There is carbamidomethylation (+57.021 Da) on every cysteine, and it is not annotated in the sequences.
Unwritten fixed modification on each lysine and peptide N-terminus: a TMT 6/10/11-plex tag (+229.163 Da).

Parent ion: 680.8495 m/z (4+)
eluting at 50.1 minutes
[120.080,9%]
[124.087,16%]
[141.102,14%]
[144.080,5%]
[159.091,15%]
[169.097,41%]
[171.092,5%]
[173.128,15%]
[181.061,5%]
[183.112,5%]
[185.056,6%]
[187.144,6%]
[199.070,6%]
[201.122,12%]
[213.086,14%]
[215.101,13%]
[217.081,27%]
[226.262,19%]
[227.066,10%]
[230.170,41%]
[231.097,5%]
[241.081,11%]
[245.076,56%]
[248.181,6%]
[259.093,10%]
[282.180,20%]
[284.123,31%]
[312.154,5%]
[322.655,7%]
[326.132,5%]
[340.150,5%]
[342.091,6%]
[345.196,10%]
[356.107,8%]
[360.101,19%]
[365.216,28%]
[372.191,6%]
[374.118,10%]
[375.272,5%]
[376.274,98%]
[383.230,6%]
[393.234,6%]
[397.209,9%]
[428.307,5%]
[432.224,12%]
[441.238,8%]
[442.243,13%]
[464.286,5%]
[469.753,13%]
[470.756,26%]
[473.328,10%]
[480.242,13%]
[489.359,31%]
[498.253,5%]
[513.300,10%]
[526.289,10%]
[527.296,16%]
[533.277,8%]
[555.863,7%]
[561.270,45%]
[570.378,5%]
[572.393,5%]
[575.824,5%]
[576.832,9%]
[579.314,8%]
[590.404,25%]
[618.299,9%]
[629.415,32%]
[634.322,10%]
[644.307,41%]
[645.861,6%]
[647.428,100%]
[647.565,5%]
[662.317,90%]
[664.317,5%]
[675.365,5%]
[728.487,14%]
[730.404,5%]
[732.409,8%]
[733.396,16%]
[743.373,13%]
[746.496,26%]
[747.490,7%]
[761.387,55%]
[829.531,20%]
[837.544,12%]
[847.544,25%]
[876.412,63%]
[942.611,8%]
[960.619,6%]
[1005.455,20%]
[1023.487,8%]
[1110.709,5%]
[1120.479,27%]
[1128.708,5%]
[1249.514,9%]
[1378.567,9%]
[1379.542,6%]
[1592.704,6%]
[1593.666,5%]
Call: DSETVDEDEEVDPALTVGTIK
Assignment confidence: 0.99
Other possibilities: none
Elemental formula: C110[13C]8H192N24[15N]2O46
Monoisotopic mass: 2719.3693 Da
Precursor error: -0.2 ppm
Share of listed intensity explained: 75%
Backbone bonds with an ion: 18 of 20
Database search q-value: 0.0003
Ion assignments:
internal PA-28 141.102
internal PA 169.097
internal TV-28 173.128
internal TV-18 183.112
internal SE-18 199.070
internal TV 201.122
internal DP 213.086
internal VD 215.101
internal SE 217.081
internal DE-18 227.066
whole tag 230.170
internal ET 231.097
internal EE-18 241.081
internal DE 245.076
internal EE 259.093
internal PAL 282.180
internal DPA 284.123
internal VDP 312.154
internal DED-18 342.091
b1 345.196
internal EDE-18 356.107
internal DED 360.101
internal EDE 374.118
y1 376.274
internal PALT 383.230
internal DPAL 397.209
b2 432.224
y2 489.359
a3 533.277
b3 561.270
y3-18 572.393
y3 590.404
y4-18 629.415
a4 634.322
b4-18 644.307
y4 647.428
b4 662.317
y5-18 728.487
a5 733.396
b5-18 743.373
y5 746.496
b5 761.387
y6-18 829.531
y6 847.544
b6 876.412
y7-18 942.611
y7 960.619
b7 1005.455
y9-18 1110.709
b8 1120.479
y9 1128.708
b9 1249.514
b10 1378.567

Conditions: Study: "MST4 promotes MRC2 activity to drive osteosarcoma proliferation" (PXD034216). In terms of species, the sample is from Homo sapiens. Conditions of this sample: strain: SaOS-2; material: osteosarcoma cells; tmt mix: MST4 overexpression and empty vector control, three replicates each. Digestion enzyme: trypsin. Setup: Orbitrap Fusion, HCD.